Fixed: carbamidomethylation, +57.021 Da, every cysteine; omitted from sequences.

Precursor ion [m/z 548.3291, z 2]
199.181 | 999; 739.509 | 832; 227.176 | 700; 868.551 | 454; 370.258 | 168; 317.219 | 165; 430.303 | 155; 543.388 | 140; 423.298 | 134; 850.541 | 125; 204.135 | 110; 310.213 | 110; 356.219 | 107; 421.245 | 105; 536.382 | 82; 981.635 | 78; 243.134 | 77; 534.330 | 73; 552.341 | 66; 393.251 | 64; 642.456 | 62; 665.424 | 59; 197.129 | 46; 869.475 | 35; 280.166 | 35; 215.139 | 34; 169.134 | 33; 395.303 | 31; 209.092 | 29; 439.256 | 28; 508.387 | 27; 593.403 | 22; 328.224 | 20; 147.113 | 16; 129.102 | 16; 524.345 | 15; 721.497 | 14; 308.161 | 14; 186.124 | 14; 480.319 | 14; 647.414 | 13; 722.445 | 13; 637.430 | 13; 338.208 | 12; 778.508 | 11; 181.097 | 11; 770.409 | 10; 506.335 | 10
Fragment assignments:
y(1) +K 147.113
y(6) 770.409
y(7) +V 869.475
b(2) +II 227.176
y(1)-H2O 129.102
a(2) 199.181
Best hit: IIVDTFLFK - fairly confident, 85%
Theoretical neutral mass: 1094.6376 Da
Mass error: +5.5 ppm
Organism: Cricetulus griseus
Apparently also in the isolation window: LLEPVLLLGK, charge 2, m/z 547.86; its peaks: y(2) 204.135, y(3) 317.219, b(3) 356.219, y(4) 430.303, y(5) 543.388, b(5) 552.341, y(6) 642.456, b(6) 665.424, y(7) 739.509, b(7) 778.508, y(8) 868.551, y(9) 981.635

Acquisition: Sample from Cricetulus griseus. A non-antibody-producing CHO-K1GS cell line was grown in shake flasks to compare the proteome of exponential and stationary growth phases. Cells were harvested at 96 h (exponential, n = 4 flasks) and at 168 h (stationary, n = 4 flasks) after seeding. Experimental condition: strain: CHO-K1GS (non-antibody producing); material: cell pellet; medium: CD FortiCHO with 4 mM L-glutamine; treatment: cycloheximide before harvest; dose: 100 µg/ml for 5 min; time: 96 h (exponential phase). Cleaved with trypsin. Mass spectrometer Orbitrap Eclipse, fragmentation HCD.